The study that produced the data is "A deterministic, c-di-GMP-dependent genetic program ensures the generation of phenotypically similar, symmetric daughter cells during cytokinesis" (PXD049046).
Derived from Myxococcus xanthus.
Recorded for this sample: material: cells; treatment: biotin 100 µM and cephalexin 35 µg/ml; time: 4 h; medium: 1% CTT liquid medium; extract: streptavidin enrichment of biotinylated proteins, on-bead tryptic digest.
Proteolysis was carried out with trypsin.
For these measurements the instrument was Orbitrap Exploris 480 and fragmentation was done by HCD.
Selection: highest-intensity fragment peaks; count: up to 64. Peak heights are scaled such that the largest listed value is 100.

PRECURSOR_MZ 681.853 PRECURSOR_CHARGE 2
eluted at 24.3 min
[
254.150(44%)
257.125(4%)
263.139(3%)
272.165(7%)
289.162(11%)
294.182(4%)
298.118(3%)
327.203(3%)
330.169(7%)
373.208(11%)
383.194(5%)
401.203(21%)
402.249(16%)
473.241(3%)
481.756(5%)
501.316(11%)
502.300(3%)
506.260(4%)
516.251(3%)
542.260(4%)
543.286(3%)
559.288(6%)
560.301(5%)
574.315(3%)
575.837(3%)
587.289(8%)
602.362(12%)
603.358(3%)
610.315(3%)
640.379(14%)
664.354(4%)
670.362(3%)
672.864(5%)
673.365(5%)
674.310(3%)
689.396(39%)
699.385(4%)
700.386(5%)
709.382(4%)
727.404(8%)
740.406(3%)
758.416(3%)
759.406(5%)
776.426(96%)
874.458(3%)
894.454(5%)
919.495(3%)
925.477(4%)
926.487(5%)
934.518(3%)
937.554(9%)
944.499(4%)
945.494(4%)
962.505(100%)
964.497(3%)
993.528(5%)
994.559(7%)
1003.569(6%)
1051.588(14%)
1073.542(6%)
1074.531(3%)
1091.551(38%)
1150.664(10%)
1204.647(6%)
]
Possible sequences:
- ASLEWSSTVLNR (50%)
- ASIEWSSTVLNR (50%)
Leucine and isoleucine cannot be told apart here.
Fragment ions for the first candidate: y2 = 289.162; y3 = 402.249; y4 = 501.316; y5 = 602.362; y6 = 689.396; y7 = 776.426; y8 = 962.505; y8²⁺ = 481.756; y9 = 1091.551; y10 = 1204.647; b3 = 272.165; b4 = 401.203; b5 = 587.289; b6 = 674.310; y7-H2O = 758.416; y7-NH3 = 759.406; y8-H2O = 944.499; y8-NH3²⁺ = 473.241; y9-H2O = 1073.542; b3-H2O = 254.150; b4-H2O = 383.194; a4 = 373.208; a5 = 559.288; int VLN = 327.203; int SLE = 330.169
Probably mixed in: LVVGGPLSPATVPR (2+, m/z 681.91): y6 = 640.379; y9 = 937.554; y11 = 1051.588; y12 = 1150.664